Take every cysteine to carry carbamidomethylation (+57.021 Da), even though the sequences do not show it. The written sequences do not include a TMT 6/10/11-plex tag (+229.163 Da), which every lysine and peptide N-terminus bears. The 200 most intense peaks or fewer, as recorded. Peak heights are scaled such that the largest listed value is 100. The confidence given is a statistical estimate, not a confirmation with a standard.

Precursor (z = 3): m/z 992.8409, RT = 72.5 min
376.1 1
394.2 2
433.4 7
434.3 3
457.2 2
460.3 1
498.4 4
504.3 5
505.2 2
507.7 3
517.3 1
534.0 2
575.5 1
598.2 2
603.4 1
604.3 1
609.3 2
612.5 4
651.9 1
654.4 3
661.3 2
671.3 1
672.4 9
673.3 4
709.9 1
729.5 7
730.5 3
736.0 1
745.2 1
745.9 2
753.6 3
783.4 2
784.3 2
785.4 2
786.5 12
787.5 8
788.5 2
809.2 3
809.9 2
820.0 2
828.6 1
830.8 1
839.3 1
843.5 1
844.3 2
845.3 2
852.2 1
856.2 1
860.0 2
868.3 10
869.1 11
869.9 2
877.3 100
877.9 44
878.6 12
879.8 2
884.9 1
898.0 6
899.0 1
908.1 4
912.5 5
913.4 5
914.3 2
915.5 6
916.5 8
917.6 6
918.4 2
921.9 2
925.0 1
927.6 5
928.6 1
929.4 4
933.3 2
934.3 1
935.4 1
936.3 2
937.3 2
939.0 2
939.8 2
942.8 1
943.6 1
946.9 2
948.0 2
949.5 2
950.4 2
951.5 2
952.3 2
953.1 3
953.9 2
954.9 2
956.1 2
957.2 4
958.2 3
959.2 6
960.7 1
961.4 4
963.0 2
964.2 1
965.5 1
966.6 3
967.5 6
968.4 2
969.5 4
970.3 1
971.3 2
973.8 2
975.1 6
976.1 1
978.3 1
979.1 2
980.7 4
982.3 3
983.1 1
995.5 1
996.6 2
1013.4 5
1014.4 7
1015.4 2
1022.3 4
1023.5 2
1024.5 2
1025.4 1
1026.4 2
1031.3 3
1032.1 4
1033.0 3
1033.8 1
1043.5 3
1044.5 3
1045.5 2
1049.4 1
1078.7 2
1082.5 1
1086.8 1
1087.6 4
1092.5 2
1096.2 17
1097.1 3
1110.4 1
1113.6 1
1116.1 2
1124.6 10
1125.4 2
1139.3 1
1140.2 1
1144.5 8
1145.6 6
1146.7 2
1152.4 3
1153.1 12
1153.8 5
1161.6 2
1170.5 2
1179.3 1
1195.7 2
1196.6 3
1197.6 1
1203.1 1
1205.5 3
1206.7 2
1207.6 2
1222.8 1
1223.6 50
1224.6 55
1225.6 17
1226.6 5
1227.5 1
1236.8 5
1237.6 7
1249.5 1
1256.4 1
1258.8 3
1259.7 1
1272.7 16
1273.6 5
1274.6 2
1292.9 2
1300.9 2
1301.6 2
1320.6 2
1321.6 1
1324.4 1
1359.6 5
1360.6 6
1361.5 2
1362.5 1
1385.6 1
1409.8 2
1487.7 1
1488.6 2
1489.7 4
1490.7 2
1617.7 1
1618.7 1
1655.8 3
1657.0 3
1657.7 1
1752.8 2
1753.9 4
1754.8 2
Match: TEGHEETPLPPAQSQTQ[+0.9840]EGGPAAGK - 50%; or TEGHEETPLPPAQSQ[+0.9840]TQEGGPAAGK - 40%; or TEGHEETPLPPAQ[+0.9840]SQTQEGGPAAGK - 5%
Source protein: Microtubule-associated protein 6 (Map6, Q7TSJ2); Position in protein: 340-364; Measured neutral mass: 2975.501 Da
Fragment ions for the first candidate:
433.4 → y2+
434.3 → y2+ 13C
504.3 → y3+
505.2 → y3+ 13C
672.4 → y5+
673.3 → y5+ 13C
729.5 → y6+
730.5 → y6+ 13C
786.5 → y7+
787.5 → y7+ 13C
877.3 → y16++
912.5 → b6+
915.5 → y8+
916.5 → b15++
1013.4 → b7+
1044.5 → y9+
1045.5 → y9+ 13C
1092.5 → b8-H2O+
1096.2 → b18++
1124.6 → b19++
1144.5 → b20-NH3++ or b20-H2O++
1153.1 → b20++
1205.5 → b9-H2O+
1206.7 → b9-H2O+ 13C
1223.6 → b9+
1272.7 → b23++
1360.6 → y12+
1361.5 → y12+ 13C
1753.9 → y16+
1754.8 → y16+ 13C

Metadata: The analysed material came from Mus musculus. Cleavage enzyme: trypsin. MS instrument: Orbitrap Fusion Lumos | fragmentation: CID. The fragment scans are low resolution (about ±0.5 m/z).